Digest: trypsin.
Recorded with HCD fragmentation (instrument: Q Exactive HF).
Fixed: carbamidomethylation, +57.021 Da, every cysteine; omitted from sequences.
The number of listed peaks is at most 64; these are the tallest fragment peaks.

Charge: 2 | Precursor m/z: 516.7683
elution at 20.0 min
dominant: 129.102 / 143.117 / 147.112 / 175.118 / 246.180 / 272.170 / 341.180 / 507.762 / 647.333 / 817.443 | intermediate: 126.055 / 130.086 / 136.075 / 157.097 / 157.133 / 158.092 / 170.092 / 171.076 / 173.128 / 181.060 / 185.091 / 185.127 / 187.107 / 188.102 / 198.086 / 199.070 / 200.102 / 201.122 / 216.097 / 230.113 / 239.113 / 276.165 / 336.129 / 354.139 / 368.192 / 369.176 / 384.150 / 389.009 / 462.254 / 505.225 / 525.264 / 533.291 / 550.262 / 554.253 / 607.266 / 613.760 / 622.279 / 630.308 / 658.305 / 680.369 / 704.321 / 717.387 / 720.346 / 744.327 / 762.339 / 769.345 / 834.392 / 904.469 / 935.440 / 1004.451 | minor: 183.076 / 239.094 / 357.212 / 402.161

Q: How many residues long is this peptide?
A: 10 amino acid residues.

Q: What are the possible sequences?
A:
#1 QSGINASEVK (very high, 99%)

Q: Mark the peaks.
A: y1-H2O 129.102, y1-NH3 130.086, y1 147.112, a2 188.102, b2-H2O 198.086, b2-NH3 199.070, b2 216.097, y2 246.180, y3-H2O 357.212, b4-H2O 368.192, b4-NH3 369.176, internal NASE 402.161, y4 462.254, parent-H2O++ 507.762, y5 533.291, b6-NH3 554.253, y6-NH3 630.308, y6 647.333, b8-H2O 769.345, y8 817.443, y9 904.469